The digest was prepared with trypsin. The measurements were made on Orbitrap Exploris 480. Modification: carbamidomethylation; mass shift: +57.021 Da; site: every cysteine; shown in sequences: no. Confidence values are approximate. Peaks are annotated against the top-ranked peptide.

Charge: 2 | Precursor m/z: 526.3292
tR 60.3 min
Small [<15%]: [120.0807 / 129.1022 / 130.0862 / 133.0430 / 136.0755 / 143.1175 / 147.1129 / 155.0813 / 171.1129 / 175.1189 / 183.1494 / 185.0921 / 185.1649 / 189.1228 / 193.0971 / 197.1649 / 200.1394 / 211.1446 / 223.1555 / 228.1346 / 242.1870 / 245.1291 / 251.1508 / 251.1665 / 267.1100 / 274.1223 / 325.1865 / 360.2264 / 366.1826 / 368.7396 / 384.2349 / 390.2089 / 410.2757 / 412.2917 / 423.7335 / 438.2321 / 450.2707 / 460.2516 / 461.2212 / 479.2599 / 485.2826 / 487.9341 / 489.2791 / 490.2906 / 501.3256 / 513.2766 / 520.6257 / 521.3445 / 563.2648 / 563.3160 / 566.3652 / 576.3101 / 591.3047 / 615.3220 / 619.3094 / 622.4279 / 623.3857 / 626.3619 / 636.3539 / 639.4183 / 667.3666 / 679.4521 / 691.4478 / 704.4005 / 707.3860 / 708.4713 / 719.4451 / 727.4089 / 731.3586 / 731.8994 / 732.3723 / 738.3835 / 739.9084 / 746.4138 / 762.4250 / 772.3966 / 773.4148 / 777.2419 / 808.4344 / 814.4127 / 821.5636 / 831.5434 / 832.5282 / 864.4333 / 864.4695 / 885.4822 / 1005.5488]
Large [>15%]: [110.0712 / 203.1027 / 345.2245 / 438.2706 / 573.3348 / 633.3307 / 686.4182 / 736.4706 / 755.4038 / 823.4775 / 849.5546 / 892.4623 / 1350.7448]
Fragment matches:
203.1027: y2+
849.5546: b8+
736.4706: b7+
438.2706: internal-PINI
325.1865: internal-PIN
832.5282: b8-NH3+
821.5636: a8+
719.4451: b7-NH3+
622.4279: b6+
412.2917: b4+
360.2264: b7-NH3++
171.1129: b2+
143.1175: a2+
368.7396: b7++
185.0921: y2-H2O+
831.5434: b8-H2O+
708.4713: a7+
Suggested sequence: IGLKPINIPS
Certainty: secure
Other candidates: none close
Modifications: none
Chemical formula: C49H86N12O13
Precursor mass error: +0.1 ppm
Explained intensity: 30%
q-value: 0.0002
Neutral mass: 1050.644 Da
Peptide ends: one end was not made by the enzyme
Stretches of unproven order: I1-G2, L3-K4, P5-I6, P9-S10